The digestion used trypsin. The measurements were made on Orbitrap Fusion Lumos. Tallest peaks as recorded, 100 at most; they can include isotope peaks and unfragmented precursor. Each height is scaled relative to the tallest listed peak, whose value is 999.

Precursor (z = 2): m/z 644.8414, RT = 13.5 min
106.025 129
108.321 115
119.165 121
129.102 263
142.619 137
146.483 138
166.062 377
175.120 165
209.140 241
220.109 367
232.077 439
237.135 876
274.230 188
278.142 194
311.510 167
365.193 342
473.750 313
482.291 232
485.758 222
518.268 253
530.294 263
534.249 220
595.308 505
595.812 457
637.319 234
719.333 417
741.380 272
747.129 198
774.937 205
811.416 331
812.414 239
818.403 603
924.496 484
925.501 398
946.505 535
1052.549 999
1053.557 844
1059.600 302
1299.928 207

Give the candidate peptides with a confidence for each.
VHQIAEEHGLR
Confidence: 0.99

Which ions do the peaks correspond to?
y1 175.120
a2 209.140
b2 237.135
b3 365.193
y4 482.291
y9-NH3++ 518.268
y10++ 595.308
y10++ isotope 595.812
y7 811.416
y7 isotope 812.414
y8 924.496
y8 isotope 925.501
y9 1052.549
y9 isotope 1053.557